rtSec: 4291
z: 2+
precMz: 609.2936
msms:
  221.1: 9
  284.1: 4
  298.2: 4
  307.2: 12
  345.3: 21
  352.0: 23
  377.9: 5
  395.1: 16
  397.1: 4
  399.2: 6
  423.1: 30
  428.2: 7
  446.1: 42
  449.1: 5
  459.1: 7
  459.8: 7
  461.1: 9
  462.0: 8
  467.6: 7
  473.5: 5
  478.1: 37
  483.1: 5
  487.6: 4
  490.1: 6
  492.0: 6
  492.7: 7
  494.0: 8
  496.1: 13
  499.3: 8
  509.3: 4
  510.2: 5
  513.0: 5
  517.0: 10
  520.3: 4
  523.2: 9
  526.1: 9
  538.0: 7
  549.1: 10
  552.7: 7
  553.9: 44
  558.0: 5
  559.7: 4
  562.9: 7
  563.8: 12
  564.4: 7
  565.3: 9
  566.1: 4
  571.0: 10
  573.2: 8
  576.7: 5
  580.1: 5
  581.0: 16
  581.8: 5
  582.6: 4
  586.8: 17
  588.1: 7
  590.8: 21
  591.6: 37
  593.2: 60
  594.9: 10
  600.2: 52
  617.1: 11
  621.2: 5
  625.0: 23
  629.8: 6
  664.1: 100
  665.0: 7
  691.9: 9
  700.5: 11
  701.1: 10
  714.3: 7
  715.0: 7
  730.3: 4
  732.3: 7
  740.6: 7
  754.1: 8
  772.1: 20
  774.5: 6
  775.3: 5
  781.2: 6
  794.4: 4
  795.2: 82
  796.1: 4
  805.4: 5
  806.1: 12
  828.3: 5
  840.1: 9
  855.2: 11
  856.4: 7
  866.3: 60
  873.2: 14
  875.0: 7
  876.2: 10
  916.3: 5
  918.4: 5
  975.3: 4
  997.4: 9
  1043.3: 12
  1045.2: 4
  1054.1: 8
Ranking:
1. YGMAMAFTGLR (near certain, 99%)
Chemical formula: C54H84N14O14S2
Matched intensity: 52%
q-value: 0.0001
Fragment matches: 221.1 is b2; 345.3 is y3; 352.0 is b3; 395.1 is a4; 423.1 is b4; 428.2 is y4-18; 446.1 is y4; 499.3 is y9^2; 553.9 is b5; 593.2 is y5; 600.2 is precursor-18^2; 625.0 is b6; 664.1 is y6; 665.0 is y6+i; 754.1 is b7-18; 772.1 is b7; 795.2 is y7; 796.1 is y7+i; 855.2 is b8-18; 856.4 is b8-18+i; 866.3 is y8; 873.2 is b8; 997.4 is y9; 1043.3 is b10

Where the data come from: The sample was digested using trypsin. Recorded with CID fragmentation (instrument: Orbitrap Fusion Lumos). Fragment masses are of low resolution, good to about 0.5 m/z.